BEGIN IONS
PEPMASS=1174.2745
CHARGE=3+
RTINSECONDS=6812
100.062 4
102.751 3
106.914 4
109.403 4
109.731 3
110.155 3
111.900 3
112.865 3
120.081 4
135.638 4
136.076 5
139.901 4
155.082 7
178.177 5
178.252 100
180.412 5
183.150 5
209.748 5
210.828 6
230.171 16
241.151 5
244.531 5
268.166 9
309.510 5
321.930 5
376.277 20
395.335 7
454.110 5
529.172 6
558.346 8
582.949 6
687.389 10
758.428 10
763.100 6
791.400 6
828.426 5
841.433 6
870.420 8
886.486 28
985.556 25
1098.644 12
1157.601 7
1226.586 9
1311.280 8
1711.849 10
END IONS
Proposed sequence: (+229.16)-INTEAQVLNTDGNPIPGLFAGGEITGGVH(+15.99)GGNR (very low)
Identified fragments:
b6: 886.486
b7: 985.556
intact tag: 230.171
b8: 1098.644
b5: 758.428
y18: 1711.849
b4: 687.389
int(IPG): 268.166
y13: 1226.586
b3: 558.346
y9: 870.420
imm(F): 120.081

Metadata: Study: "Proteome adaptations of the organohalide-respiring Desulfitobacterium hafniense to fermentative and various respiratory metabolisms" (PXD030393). The specimen is from Desulfitobacterium hafniense DCB-2. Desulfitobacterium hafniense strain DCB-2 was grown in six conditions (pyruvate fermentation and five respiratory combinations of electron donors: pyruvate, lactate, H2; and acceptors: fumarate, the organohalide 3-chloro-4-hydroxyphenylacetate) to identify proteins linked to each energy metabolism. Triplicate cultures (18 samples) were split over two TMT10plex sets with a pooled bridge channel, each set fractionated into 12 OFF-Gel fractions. Recorded for this sample: strain: DCB-2; material: cells; extract: OFF-Gel peptide fraction; fraction: 01. Peptides were generated by digestion with trypsin. Measured on Orbitrap Fusion Lumos (HCD).